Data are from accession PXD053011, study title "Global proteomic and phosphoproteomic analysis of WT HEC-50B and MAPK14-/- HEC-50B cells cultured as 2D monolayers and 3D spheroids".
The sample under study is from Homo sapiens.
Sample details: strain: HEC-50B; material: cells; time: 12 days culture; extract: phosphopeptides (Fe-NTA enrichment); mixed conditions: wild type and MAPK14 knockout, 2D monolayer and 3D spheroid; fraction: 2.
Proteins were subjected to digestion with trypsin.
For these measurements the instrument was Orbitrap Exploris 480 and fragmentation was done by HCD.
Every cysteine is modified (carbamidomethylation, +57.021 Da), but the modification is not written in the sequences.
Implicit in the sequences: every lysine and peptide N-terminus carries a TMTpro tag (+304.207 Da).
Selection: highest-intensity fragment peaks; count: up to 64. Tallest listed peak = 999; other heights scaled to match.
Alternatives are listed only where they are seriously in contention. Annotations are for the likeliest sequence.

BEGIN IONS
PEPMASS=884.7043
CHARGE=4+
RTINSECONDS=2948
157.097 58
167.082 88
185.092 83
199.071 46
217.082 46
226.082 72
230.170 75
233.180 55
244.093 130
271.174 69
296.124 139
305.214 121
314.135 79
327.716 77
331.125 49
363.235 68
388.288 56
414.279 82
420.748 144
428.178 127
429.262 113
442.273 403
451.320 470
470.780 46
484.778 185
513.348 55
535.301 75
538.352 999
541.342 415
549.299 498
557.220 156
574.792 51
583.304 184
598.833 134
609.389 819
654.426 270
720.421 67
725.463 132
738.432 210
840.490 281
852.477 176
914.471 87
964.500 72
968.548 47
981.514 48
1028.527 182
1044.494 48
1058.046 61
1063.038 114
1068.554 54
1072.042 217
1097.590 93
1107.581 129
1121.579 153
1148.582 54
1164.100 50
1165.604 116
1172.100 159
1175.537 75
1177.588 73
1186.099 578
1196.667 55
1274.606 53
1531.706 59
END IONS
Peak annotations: y1 = 451.320, y2 = 538.352, y3 = 609.389, y4 = 738.432, y5 = 852.477, y6 = 981.514, y7 = 1068.554, y8 = 1165.604, y8^2 = 583.304, b1 = 442.273, b2 = 541.342, b2^2 = 271.174, b3 = 654.426, b3^2 = 327.716, b4 = 725.463, b4^2 = 363.235, b5 = 840.490, b5^2 = 420.748, b6 = 968.548, b6^2 = 484.778, b7 = 1097.590, b7^2 = 549.299, b8 = 1196.667, b8^2 = 598.833, b13^2 = 914.471, b15^2 = 1028.527, b16^2 = 1072.042, b17^2 = 1121.579, b18^2 = 1186.099, y4-H2O = 720.421, y6-NH3 = 964.500, y8-NH3 = 1148.582, y8-NH3^2 = 574.792, b16-H2O^2 = 1063.038, b18-NH3^2 = 1177.588, a1 = 414.279, a2 = 513.348, int. PS-CO = 157.097, int. PS-H2O = 167.082, int. PS = 185.092, int. ES-H2O = 199.071, int. ES = 217.082, int. DQ = 244.093, int. EPS-H2O = 296.124, int. EPS = 314.135, int. SEN = 331.125, int. PSEN = 428.178, int. PSENE = 557.220, intact tag = 305.214
Peptide matches:
  HVIADQEVMETNRVESVEPSENEASK | high, 99%
Mods: only the fixed ones | Chemical formula: C136[13C]14H245N37[15N]4O54S | Precursor error: +3.5 ppm | Source protein: Pinin (PNN, Q9H307) | Position in protein: 398-423 | Order not fixed by the main ion series: M9-R13, V14-E15